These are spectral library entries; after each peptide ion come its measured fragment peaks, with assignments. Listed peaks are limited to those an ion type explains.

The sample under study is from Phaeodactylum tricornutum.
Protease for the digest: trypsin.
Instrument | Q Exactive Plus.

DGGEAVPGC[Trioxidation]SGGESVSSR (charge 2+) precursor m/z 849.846
- 143.117 [3] "int. AV-28"
- 171.112 [7] "int. AV"
- 173.056 [3] "b2"
- 175.118 [22] "y1"
- 187.070 [11] "int. GE"
- 201.086 [15] "int. EA"
- 230.077 [17] "b3"
- 244.092 [19] "int. GGE"
- 258.108 [35] "int. GEA"
- 262.150 [21] "y2"
- 315.128 [18] "int. GGEA"
- 331.126 [4] "a4"
- 331.170 [3] "y3-18"
- 341.108 [21] "b4-18"
- 349.181 [100] "y3"
- 359.119 [33] "b4"
- 402.161 [3] "a5"
- 412.144 [31] "b5-18"
- 430.155 [81] "b5"
- 448.250 [21] "y4"
- 501.227 [11] "a6"
- 511.214 [9] "b6-18"
- 529.225 [13] "b6"
- 535.282 [68] "y5"
- 664.323 [16] "y6"
- 721.343 [20] "y7"
- 761.343 [3] "y8-17"
- 778.366 [79] "y8"
- 847.389 [8] "y9-18"
- 865.397 [80] "y9"
- 1016.390 [21] "y10"
- 1152.454 [8] "y12-18"
- 1170.464 [76] "y12"
Reliability: 0.90